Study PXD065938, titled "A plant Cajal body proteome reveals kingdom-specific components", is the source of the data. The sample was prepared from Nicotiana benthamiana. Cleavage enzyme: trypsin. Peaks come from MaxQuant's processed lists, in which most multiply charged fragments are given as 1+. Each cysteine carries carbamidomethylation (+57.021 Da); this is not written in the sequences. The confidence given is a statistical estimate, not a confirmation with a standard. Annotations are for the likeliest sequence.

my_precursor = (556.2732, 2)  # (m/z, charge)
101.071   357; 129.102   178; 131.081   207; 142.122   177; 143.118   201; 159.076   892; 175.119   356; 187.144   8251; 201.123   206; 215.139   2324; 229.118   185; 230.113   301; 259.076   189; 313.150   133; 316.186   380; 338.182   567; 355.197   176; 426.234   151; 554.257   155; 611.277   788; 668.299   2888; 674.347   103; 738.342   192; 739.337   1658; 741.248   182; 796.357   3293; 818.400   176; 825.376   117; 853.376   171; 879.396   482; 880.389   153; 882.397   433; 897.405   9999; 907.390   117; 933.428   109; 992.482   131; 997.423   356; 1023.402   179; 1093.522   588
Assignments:
mz,ion
175.119,y1
338.182,y2
554.257,y4
611.277,y5
668.299,y6
739.337,y7
796.357,y8
897.405,y9
215.139,b2
316.186,b3
879.396,y9-H2O
992.482,y10-H2O
355.197,b4-H2O
426.234,b5-H2O
187.144,a2
131.081,int. TG-CO
159.076,int. TG
230.113,int. TGA
Putative IDs:
1) TITGAGGSEYR (confidence 99%)
Modifications: none; Theoretical neutral mass: 1110.5306 Da; Mass error: +1.2 ppm; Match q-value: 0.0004; Neutral mass: 1110.532 Da; Residues whose order the peaks leave open: T1-I2, S8-E9